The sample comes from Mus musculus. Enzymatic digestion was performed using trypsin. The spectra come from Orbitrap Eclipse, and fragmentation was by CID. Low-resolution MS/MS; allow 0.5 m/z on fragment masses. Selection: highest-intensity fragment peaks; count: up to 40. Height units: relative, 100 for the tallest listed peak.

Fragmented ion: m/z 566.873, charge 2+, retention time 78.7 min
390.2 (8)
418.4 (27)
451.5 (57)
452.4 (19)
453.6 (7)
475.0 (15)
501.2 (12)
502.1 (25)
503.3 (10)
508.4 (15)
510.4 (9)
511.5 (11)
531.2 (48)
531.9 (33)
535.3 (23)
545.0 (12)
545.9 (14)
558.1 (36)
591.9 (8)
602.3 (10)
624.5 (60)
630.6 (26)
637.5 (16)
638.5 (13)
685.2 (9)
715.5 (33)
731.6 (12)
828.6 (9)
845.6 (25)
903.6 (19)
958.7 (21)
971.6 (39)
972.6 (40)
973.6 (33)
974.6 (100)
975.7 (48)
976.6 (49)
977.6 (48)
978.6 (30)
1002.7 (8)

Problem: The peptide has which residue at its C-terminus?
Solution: Arginine, symbol R.

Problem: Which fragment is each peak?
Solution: y5 at 602.3; y6 +L at 715.5; b1 +[+304.2071]-L at 418.4; b3 +LV at 630.6; b4 +T at 731.6; b5 +N at 845.6; b6 +L at 958.7; b5-NH3 at 828.6; a1 at 390.2; parent-H2O 2+ at 558.1

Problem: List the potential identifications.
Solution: [+304.2071]-LLVTNLR (firm, 99%)

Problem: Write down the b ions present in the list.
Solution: b1, b3, b4, b5 and b6.

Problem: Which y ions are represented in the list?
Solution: y5 and y6.

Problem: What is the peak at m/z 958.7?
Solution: m/z 958.7 is due to b6, that is, the first 6 residues (LLVTNL), charge 1+.